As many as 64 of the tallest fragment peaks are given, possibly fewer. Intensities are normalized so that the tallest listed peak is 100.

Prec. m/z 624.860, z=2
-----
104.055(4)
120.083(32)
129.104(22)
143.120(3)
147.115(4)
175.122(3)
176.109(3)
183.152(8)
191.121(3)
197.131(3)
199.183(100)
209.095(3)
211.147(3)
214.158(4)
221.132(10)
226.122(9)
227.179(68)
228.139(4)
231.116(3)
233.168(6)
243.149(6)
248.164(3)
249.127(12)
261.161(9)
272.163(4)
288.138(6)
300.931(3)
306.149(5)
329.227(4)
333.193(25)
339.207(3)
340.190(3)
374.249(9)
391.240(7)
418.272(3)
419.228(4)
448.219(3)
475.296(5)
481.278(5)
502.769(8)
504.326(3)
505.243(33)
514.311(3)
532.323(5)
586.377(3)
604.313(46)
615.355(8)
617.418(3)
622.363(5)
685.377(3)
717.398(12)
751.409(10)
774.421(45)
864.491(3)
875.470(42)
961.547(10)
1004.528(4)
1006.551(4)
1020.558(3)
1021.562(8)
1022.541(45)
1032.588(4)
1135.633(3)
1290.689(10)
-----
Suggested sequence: LLFTGIVGDTGR
How sure: near certain, 99%
Modifications: none
Formula: C56H93N15O17
Neutral mass: 1247.705 Da
Order not fixed by the main ion series: T10-G11
Annotated peaks:
* 175.122 = y1
* 333.193 = y3
* 448.219 = y4
* 505.243 = y5
* 604.313 = y6
* 717.398 = y7
* 774.421 = y8
* 875.470 = y9
* 1022.541 = y10
* 1135.633 = y11
* 227.179 = b2
* 374.249 = b3
* 475.296 = b4
* 532.323 = b5
* 1004.528 = y10-H2O
* 502.769 = y10-H2O²⁺
* 514.311 = b5-H2O
* 199.183 = a2
* 504.326 = a5
* 221.132 = FT-CO internal
* 231.116 = FT-H2O internal
* 249.127 = FT internal
* 272.163 = TGI internal
* 288.138 = FTG-H2O internal
* 306.149 = FTG internal
* 120.083 = imm F
Likely co-fragmented peptide: LIINKPTMPIEFTLNK, charge 3, m/z 624.70; its peaks: y1 147.115, y2 261.161, y5 622.363, y6 751.409, y7 864.491, y8 961.547, y11 1290.689

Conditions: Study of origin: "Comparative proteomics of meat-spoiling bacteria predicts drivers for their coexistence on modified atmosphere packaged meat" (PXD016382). The sample: material: bacterial cells; medium: meat simulation medium; time: exponential growth phase. Enzyme: trypsin. Measured on Q Exactive HF-X (HCD).